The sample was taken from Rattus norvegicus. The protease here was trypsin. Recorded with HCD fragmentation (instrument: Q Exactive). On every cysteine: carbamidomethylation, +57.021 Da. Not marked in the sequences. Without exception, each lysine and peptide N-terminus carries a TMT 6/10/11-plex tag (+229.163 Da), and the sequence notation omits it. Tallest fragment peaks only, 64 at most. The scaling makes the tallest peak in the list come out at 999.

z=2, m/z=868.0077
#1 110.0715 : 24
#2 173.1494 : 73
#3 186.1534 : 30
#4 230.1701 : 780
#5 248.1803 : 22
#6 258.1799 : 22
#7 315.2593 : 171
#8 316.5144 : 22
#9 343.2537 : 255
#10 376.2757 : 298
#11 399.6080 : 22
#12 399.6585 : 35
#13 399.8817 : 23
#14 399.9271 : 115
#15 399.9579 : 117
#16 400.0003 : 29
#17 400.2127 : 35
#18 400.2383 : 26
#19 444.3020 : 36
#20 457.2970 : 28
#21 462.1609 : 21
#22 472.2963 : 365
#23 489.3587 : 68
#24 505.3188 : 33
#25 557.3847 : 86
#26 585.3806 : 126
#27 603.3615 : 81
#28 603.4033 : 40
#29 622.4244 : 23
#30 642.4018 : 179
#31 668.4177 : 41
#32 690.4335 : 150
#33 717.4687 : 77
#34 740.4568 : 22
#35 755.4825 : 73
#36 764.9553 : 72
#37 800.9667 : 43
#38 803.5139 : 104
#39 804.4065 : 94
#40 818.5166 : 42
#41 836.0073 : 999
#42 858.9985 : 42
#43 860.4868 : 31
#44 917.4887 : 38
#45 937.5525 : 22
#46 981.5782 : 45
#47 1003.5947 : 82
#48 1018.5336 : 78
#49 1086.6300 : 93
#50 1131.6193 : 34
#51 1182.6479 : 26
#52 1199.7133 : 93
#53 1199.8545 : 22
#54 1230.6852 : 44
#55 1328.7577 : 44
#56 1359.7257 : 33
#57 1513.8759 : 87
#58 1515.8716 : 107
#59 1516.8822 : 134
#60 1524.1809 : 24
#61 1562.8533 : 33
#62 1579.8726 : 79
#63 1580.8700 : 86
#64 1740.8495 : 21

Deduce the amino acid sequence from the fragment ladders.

The precursor ion at m/z 868.0077 carries charge 2+, so its neutral mass is 1734.001 Da.

The y ladder begins at 19.018 (water plus a proton) and is read from the C-terminus:
y1 376.2757: +357.2579 = K(+229.16)
y2 489.3587: +113.0830 = L/I
y3 603.4033: +114.0446 = N
y4 690.4335: +87.0302 = S
y5 803.5139: +113.0804 = L/I
y7 1003.5947: +200.0808 = a gap that may be A + E (this step gives no order)
Beyond the last y ion, up to the whole peptide (MH+): 731.41 = a gap, left open

b series from the N-terminal end, starting value H+ (1.007):
b1 343.2537: +342.2464 = L/I with the terminal +229.16
b2 472.2963: +129.0426 = E
b3 585.3806: +113.0843 = L/I
b 1359.7257: +774.3451 = a gap, left open
From the last b ion up to MH+ less water: 357.27 = K(+229.16)

Joining the ladders at b 585.3806 and y 1003.5947: 147.04 = M(+15.99)

What the steps support is LELM[Oxidation][200.0808 Da]LSNLK; they leave the rest open. I and L are not distinguished.

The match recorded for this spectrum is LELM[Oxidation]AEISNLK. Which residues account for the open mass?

The gap of 200.0808 is AE, calculated 200.080.
Calculated mass 1734.000 Da; observed 1734.001 Da.

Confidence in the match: secure, 99%
Identified fragments: y1 376.2757; y2 489.3587; y3 603.4033; y4 690.4335; y5 803.5139; y7 1003.5947; b1 343.2537; b2 472.2963; b3 585.3806; b10 1359.7257; y8-CH4SO 1086.6300; y9-CH4SO 1199.7133; y10-CH4SO 1328.7577; b4-CH4SO 668.4177; b7-CH4SO 981.5782; b9-CH4SO 1182.6479; a1 315.2593; a2 444.3020; a3 557.3847; prec-CH4SO^2 836.0073; prec-H2O^2 858.9985; intact tag 230.1701